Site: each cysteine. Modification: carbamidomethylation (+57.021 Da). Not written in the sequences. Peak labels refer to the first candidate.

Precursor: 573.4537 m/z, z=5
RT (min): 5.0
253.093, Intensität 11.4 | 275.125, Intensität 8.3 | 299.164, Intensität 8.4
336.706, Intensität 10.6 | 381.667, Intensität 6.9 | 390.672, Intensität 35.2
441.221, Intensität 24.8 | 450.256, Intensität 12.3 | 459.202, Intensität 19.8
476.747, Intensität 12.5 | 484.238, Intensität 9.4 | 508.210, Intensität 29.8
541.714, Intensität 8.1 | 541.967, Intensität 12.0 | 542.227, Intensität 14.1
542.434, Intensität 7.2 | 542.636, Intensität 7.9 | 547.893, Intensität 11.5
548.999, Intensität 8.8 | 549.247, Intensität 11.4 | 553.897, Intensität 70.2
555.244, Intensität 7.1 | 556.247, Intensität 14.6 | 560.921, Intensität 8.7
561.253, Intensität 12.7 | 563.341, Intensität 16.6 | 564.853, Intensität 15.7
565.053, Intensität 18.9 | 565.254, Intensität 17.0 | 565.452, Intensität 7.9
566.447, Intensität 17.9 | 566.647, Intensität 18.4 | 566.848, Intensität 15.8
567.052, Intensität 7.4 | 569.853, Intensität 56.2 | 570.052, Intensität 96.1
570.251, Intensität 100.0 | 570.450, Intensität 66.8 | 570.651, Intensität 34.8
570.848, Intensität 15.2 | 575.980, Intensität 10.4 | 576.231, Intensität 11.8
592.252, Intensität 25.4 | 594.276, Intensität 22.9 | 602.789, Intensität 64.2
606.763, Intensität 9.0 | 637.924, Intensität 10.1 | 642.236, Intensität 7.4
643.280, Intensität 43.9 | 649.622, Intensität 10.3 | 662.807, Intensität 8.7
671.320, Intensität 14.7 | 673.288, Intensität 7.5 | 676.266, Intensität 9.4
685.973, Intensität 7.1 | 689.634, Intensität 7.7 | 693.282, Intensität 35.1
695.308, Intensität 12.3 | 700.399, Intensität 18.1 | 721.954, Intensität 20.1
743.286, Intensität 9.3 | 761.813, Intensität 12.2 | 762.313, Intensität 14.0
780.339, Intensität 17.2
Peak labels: 441.221 y3 | 556.247 y4 | 643.280 y5 | 780.339 y6 | 390.672 y6^2 | 459.202 y7^2 | 592.252 y9^2 | 693.282 y11^2 | 761.813 y12^2 | 508.210 y12^3 | 553.897 y13^3 | 637.924 y15^3 | 676.266 y16^3 | 721.954 y17^3 | 450.256 b3 | 563.341 b4 | 700.399 b5 | 476.747 b7^2 | 602.789 b9^2 | 671.320 b10^2 | 560.921 b13^3 | 649.622 b15^3 | 695.308 b16^3 | 381.667 y6-H2O^2 | 594.276 b9-NH3^2 | 662.807 b10-NH3^2 | 569.853 parent-H2O^5 | 570.052 parent-NH3^5 | 253.093 HD internal | 275.125 HH internal | 561.253 b13^3 iso1 | 570.251 parent-NH3^5 iso1 | 570.450 parent-NH3^5 iso2 | 570.651 parent-NH3^5 iso3 | 762.313 y12^2 iso1
Call: [Carbamyl]-RIHIHHDHDHHSDHEHHSDHER, 99%
Molecular formula: C117H163N49O38; Theoretical neutral mass: 2862.2329 Da; Explained intensity: 75%; Organism: Homo sapiens; Neutral mass: 2862.232 Da; Stretches of unproven order: R1-H3, H8-D9, S12-D13, H14-E15, H20-R22

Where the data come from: The biological material was derived from Homo sapiens. Recorded for this sample: strain: U2OS; treatment: untreated; time: 0 h; extract: His10-SUMO-2 conjugate purification (denaturing). Cleavage enzyme: trypsin. MS/MS fragmentation: HCD.